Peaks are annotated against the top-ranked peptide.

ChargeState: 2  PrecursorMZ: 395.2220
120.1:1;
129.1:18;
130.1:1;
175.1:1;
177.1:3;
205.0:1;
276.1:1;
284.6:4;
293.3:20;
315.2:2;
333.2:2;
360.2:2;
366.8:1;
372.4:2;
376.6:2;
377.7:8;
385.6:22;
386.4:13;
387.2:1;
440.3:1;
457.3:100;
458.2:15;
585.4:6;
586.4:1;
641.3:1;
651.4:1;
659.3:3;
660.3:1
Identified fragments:
ion	m/z
y1	175.1
a2	177.1
y5(2+)	293.3
b3-H2O	315.2
y3	360.2
y4	457.3
y4 isotope	458.2
y5	585.4
y5 isotope	586.4
Best hit: GFKPGQR (prob. 99%)
Modifications: none | Molecular formula: C35H56N12O9 | Calculated monoisotopic mass: 788.4293 Da | Precursor mass error: +0.2 ppm | Intensity explained: 64% | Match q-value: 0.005 | Organism: Homo sapiens | Cleavage: one end was not made by the enzyme

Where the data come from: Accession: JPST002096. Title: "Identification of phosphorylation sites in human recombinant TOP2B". Organism of origin: Homo sapiens. The proteins underwent trypsin digestion. These are CID spectra. Fragment m/z values are accurate only to about 0.5.